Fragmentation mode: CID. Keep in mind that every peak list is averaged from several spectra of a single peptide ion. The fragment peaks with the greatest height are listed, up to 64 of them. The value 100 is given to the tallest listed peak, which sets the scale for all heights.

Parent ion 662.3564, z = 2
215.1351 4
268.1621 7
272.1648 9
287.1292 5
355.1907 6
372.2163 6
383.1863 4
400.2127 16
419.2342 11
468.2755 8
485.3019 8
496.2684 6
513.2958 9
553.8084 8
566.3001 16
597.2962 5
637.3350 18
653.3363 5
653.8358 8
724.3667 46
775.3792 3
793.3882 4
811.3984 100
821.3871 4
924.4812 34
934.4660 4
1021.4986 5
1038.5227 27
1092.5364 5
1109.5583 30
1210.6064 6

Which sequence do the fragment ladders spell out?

The precursor is at m/z 662.3564, its charge is 2+, and its neutral mass is 1322.698 Da.

Here is the y series, read from the C-terminus and starting from water plus a proton (19.018):
y2 272.1648: +253.1470 = perhaps P + R (order unknown)
y3 419.2342: +147.0694 = F
y4 566.3001: +147.0659 = F
y5 637.3350: +71.0349 = A
y6 724.3667: +87.0317 = S
y7 811.3984: +87.0317 = S
y8 924.4812: +113.0828 = L/I
y9 1038.5227: +114.0415 = N
y10 1109.5583: +71.0356 = A
y11 1210.6064: +101.0481 = T
Gap between the last y ion and the whole peptide (MH+): 113.10 = L/I

We read the b series from the N-terminus, starting from a proton (1.007):
b2 215.1351: +214.1278 = perhaps L/I + T (order unknown)
b4 400.2127: +185.0776 = perhaps A + N, or G + Q (order unknown)
b5 513.2958: +113.0831 = L/I

Putting the steps together: LTANLSSAFF<253.1470>. This is not a full sequence. Any L could be I.

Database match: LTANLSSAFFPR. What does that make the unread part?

PR weighs 253.154, for the gap of 253.1470.
Whole peptide: calculated 1322.698 Da, measured 1322.698.

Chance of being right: 0.99
Assignments:
811.3984,y7
724.3667,y6
924.4812,y8
1109.5583,y10
1038.5227,y9
637.3350,y5
566.3001,y4
400.2127,b4
419.2342,y3
513.2958,b5
272.1648,y2
485.3019,a5
653.8358,prec-NH3(2+)
268.1621,b3-H2O
1210.6064,y11
496.2684,b5-NH3
372.2163,a4
1092.5364,y10-NH3
1021.4986,y9-NH3
653.3363,prec-H2O(2+)
597.2962,y11-NH3(2+)
287.1292,int. TAN
793.3882,y7-H2O
215.1351,b2
383.1863,b4-NH3